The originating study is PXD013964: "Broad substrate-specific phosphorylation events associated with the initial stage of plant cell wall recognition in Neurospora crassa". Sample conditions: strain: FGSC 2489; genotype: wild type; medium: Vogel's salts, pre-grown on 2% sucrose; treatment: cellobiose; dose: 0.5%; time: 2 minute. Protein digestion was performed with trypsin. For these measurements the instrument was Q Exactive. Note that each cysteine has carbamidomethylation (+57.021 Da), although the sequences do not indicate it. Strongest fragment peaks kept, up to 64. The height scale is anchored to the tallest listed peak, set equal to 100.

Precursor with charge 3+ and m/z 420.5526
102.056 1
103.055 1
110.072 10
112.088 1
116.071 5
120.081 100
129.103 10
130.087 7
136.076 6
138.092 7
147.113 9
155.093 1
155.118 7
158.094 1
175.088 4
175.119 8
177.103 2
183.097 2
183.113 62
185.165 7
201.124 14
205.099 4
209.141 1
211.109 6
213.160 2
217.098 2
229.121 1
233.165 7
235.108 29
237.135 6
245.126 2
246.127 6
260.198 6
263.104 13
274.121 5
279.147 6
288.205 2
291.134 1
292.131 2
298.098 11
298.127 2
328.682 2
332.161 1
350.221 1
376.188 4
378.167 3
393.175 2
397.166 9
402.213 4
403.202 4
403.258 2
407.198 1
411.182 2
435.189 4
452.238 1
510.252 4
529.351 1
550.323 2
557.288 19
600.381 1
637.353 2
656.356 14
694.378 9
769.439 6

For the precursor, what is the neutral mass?
The m/z less the proton mass (1.00728), all multiplied by 3, is 1258.636 Da.

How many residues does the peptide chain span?
Number of residues: 10.

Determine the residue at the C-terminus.
K, lysine.

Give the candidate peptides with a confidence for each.
EVDFIVHCLK [near certain, 99%]

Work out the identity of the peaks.
147.11 [y1], 260.20 [y2], 557.29 [y4], 279.15 [y4^2], 656.36 [y5], 328.68 [y5^2], 769.44 [y6], 229.12 [b2], 129.10 [y1-H2O], 130.09 [y1-NH3], 403.20 [y3-NH3], 211.11 [b2-H2O], 102.06 [a1], 201.12 [a2], 185.17 [internal-IV-CO], 209.14 [internal-VH-CO], 213.16 [internal-IV], 235.11 [internal-DF-CO], 237.14 [internal-VH], 246.13 [internal-CL-CO], 263.10 [internal-DF], 274.12 [internal-CL], 298.10 [internal-HC], 350.22 [internal-IVH], 376.19 [internal-DFI], 397.17 [internal-VHC], 411.18 [internal-HCL], 510.25 [internal-IVHC], 110.07 [Imm-H], 120.08 [Imm-F]

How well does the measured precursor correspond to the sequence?
The m/z calculates to 420.5533, so the error is -1.6 ppm.

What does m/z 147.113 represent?
The signal at m/z 147.113 corresponds to y1, namely the last residue (K), charge 1+.

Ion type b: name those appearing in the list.
b2.

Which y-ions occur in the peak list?
y1, y2, y4, y5 and y6.